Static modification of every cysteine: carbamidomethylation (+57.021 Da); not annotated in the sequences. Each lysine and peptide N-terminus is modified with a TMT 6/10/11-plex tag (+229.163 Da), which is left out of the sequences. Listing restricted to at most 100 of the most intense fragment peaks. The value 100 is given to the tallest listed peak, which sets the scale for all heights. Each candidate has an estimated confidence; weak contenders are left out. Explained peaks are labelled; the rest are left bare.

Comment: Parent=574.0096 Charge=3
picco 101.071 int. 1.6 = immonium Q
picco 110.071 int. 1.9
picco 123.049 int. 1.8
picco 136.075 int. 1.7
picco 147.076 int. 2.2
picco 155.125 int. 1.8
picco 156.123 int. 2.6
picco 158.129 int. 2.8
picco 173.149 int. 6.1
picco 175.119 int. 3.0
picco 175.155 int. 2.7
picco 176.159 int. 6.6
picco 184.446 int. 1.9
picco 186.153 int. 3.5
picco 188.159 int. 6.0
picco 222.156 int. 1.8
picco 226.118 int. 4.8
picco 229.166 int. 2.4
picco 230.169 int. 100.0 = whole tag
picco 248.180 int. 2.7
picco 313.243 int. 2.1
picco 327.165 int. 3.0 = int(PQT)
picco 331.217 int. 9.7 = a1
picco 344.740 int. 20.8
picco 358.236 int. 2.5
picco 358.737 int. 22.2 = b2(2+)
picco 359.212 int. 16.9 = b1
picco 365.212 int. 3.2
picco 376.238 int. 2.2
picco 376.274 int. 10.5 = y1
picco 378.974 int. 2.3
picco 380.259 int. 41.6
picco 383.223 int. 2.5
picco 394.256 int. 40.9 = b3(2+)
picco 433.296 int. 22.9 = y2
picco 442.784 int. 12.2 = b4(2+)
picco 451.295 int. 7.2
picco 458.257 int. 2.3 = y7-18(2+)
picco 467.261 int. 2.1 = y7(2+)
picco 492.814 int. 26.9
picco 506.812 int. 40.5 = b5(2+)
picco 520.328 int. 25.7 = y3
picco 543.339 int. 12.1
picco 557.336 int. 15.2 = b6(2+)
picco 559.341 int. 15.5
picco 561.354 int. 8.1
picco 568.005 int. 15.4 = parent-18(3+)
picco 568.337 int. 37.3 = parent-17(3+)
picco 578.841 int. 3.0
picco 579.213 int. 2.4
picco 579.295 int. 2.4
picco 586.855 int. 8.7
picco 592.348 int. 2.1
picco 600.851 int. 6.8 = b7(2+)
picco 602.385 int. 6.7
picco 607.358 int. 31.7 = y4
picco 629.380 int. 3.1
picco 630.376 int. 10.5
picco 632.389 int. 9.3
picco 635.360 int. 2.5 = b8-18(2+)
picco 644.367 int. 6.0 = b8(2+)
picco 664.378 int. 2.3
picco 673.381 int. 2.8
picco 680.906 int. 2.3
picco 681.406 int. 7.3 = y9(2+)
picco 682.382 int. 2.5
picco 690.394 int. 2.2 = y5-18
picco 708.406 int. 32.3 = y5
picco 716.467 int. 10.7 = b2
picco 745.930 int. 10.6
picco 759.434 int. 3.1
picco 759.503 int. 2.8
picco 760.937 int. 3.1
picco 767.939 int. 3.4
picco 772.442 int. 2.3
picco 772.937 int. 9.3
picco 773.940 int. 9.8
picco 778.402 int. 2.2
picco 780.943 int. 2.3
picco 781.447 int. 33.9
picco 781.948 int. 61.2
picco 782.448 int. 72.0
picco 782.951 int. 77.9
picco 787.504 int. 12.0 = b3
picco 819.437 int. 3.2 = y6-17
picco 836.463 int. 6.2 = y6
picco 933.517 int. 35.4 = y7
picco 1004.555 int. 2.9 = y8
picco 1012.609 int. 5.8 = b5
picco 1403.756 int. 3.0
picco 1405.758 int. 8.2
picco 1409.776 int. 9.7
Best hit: EKAPQTSSGK
Estimated probability: 0.99
Modified residues: only the fixed ones | Formula: C66[13C]12H133N16[15N]3O23 | Theoretical neutral mass: 1719.0135 Da | Precursor mass error: -3.8 ppm | Explained intensity: 49% | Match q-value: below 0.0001 | Protein match: CapZ-interacting protein (Rcsd1, Q3UZA1) | Residues: 347-356 | Species: Mus musculus | Observed mass: 1719.007 Da

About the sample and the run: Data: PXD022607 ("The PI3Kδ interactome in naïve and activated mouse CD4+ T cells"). Sample from Mus musculus. The sample: material: CD4+ T cell blasts; extract: streptavidin affinity purification; mixed: p110δ-AviTag vs control pull-down, unstimulated vs TCR-stimulated. enzyme=trypsin. Acquisition details: instrument Q Exactive Plus, fragmentation HCD.